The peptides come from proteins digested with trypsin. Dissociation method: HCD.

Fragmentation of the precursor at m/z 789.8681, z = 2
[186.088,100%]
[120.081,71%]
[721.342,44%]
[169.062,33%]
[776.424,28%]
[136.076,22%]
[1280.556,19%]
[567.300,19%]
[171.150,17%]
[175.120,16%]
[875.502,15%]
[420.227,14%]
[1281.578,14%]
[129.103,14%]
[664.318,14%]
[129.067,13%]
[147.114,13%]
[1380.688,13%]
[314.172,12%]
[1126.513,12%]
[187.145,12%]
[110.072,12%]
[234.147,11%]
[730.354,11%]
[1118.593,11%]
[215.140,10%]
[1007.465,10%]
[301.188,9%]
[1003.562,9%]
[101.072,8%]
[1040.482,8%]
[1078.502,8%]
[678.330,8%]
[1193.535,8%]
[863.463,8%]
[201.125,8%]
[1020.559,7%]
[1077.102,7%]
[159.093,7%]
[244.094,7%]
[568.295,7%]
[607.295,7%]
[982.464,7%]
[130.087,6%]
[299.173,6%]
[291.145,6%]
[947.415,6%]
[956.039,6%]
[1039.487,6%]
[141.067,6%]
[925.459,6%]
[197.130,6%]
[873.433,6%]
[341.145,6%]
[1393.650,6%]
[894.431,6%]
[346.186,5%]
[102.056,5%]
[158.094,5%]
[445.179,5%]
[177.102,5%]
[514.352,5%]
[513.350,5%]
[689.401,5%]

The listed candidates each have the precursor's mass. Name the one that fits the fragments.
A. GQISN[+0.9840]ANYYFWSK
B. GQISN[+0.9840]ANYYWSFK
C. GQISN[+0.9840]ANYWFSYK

The answer is A. Match counts for b and y ions: 12 for A, 10 for B and 9 for C.

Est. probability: 99%
Fragment ions: 147.114 is y1; 234.147 is y2; 420.227 is y3; 567.300 is y4; 730.354 is y5; 1007.465 is y7; 1078.502 is y8; 1193.535 is y9; 1280.556 is y10; 1393.650 is y11; 186.088 is b2; 299.173 is b3; 129.103 is y1-H2O; 130.087 is y1-NH3; 169.062 is b2-NH3; 158.094 is a2; 201.125 is int IS; 101.072 is imm. Q; 120.081 is imm. F; 136.076 is imm. Y; 159.093 is imm. W